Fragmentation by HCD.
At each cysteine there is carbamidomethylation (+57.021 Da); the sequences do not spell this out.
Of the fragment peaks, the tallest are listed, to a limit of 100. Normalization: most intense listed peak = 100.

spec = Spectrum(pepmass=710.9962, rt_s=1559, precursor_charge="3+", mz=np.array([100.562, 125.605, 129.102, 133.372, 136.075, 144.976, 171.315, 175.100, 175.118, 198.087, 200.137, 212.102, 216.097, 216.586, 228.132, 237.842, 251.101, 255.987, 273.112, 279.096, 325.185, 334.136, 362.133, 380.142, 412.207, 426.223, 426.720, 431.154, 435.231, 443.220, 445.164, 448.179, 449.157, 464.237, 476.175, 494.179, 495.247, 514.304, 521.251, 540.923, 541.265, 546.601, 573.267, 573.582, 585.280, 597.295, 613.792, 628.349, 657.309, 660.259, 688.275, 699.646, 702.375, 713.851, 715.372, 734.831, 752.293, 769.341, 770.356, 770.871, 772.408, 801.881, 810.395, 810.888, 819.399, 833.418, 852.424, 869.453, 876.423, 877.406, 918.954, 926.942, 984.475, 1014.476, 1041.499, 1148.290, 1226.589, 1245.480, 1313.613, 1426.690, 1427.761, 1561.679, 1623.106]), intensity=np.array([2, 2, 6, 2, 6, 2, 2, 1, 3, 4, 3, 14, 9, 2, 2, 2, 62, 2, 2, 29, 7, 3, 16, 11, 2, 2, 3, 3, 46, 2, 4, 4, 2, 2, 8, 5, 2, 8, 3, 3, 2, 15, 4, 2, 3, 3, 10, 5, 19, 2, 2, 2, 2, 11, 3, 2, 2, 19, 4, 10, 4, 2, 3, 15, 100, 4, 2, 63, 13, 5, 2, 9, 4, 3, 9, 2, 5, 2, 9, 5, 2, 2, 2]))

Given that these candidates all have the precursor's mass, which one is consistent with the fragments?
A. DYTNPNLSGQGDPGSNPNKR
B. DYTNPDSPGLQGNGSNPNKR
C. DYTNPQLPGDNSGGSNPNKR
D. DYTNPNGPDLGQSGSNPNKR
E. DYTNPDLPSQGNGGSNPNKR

A, peptide DYTNPNLSGQGDPGSNPNKR. b and y ions matched in the spectrum: 24 for A, 12 for B, 13 for C, 14 for D and 12 for E.

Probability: 99%
Ion assignments: 175.118 -> y1 +R | 514.304 -> y4 +PNK | 628.349 -> y5 +N | 715.372 -> y6 +S | 772.408 -> y7 +G | 869.453 -> y8 +P | 435.231 -> y8^2+ | 984.475 -> y9 +D | 1041.499 -> y10 +G | 521.251 -> y10^2+ | 585.280 -> y11^2+ +Q | 1226.589 -> y12 +G | 613.792 -> y12^2+ | 1313.613 -> y13 +S | 657.309 -> y13^2+ | 1426.690 -> y14 +L | 713.851 -> y14^2+ | 770.871 -> y15^2+ +N | 819.399 -> y16^2+ +P | 876.423 -> y17^2+ +N | 926.942 -> y18^2+ +T | 279.096 -> b2 +DY | 380.142 -> b3 +T | 494.179 -> b4 +N | 852.424 -> y8-17 | 426.223 -> y8-18^2+ | 426.720 -> y8-17^2+ | 810.395 -> y16-18^2+ | 810.888 -> y16-17^2+ | 362.133 -> b3-18 | 476.175 -> b4-18 | 1245.480 -> b12-17 | 251.101 -> a2 | 198.087 -> int TN-18 | 200.137 -> int NL-28 | 212.102 -> int NP | 216.097 -> int TN | 228.132 -> int NL | 325.185 -> int PNL | 597.295 -> int PNLSGQ | 136.075 -> Y immonium